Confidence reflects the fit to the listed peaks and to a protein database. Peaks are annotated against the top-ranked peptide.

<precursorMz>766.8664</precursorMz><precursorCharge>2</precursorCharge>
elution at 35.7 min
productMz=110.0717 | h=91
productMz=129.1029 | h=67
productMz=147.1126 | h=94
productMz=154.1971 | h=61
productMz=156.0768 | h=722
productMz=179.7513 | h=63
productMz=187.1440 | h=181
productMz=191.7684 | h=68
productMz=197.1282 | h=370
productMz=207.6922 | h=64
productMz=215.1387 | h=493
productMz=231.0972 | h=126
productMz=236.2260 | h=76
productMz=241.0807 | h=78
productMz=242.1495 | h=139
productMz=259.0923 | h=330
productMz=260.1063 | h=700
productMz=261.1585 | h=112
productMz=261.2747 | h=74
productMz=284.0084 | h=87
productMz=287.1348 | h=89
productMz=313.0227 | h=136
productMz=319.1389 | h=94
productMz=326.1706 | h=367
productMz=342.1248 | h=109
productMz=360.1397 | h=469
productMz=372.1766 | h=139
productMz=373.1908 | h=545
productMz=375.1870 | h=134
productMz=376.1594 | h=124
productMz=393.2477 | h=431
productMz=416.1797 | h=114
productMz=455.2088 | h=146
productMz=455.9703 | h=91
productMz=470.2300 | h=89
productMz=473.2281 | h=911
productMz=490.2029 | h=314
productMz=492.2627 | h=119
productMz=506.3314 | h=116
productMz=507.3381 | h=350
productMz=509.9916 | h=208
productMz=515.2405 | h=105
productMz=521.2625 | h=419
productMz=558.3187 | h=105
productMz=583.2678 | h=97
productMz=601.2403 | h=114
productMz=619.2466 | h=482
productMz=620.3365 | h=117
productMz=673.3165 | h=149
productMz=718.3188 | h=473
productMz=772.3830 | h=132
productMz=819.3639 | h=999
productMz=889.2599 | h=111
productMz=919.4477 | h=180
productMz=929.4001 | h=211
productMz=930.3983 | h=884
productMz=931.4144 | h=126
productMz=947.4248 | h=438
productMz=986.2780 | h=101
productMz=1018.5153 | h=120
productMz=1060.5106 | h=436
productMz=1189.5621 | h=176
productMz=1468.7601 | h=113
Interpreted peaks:
y1	156.0768
y2	319.1389
y3	376.1594
y4	490.2029
y5	619.2466
y6	718.3188
y7	819.3639
y8	947.4248
y9	1060.5106
y10	1189.5621
b2	215.1387
b4	473.2281
y5-H2O	601.2403
y8-H2O	929.4001
y8-NH3	930.3983
b2-H2O	197.1282
b3-H2O	326.1706
b4-H2O	455.2088
a2	187.1440
internal TE	231.0972
internal EE-H2O	241.0807
internal LQ	242.1495
internal EE	259.0923
internal TEE	360.1397
internal EEL	372.1766
imm H	110.0717
Proposed sequence: LTEELQTVENGYH
How sure: secure
Chemical formula: C66H101N17O25
Bonds covered: 11 of 12
From protein: Podocalyxin (PODXL, O00592)
Protein positions: 496-508
Neutral mass: 1531.718 Da
Stretches of unproven order: L1-T2

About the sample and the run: The origin of the sample is Homo sapiens. MS2 fragmentation method: HCD.